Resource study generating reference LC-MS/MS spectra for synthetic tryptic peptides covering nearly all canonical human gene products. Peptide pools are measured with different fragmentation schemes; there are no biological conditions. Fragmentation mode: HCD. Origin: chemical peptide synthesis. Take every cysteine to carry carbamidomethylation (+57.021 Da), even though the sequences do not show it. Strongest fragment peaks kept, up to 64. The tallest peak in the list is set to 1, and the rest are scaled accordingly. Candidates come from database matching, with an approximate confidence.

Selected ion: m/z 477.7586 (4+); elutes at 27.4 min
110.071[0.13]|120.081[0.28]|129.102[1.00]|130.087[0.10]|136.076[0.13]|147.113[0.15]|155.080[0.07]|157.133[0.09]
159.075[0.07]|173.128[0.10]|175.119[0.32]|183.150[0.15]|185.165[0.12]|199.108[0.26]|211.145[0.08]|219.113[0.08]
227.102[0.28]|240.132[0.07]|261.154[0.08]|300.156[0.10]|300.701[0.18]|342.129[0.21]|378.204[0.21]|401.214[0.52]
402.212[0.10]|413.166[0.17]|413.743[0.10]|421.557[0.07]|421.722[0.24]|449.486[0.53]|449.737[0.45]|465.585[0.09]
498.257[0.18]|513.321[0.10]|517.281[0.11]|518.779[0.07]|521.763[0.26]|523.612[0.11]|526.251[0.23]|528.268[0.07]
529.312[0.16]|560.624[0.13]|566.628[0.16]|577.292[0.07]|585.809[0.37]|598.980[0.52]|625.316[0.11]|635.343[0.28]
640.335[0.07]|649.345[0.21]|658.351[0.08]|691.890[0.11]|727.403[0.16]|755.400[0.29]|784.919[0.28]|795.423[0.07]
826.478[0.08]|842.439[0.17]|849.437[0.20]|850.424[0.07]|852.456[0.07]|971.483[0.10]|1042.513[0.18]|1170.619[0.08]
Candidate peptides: {"LPEDALVKAESPEKPER": "high, 99%"}
PTMs: none | Elemental formula: C83H138N22O29 | Calculated monoisotopic mass: 1907.0000 Da | Cleavages seen: 15 of 16 | Observed mass: 1907.005 Da
Interpreted peaks:
449.486	y16++++
401.214	y3
598.980	y16+++
449.737	y16++++ M+1
585.809	y10++
175.119	y1
755.400	y6
635.343	y11++
227.102	int(PE)
784.919	y14++
199.108	int(PE-CO)
521.763	y9++
421.722	y7++
526.251	b5
378.204	y6++
342.129	int(PED)
849.437	y15++
1042.513	y9
498.257	a5
842.439	y7
413.166	int(PEDA)
529.312	y4
566.628	y15+++
727.403	y13++
183.150	a2
523.612	y14+++
691.890	y12++
625.316	int(PEDALV)
971.483	y8
300.156	int(DAL)
658.351	y5
1170.619	y10
211.145	b2
640.335	y5-H2O
577.292	y10-NH3++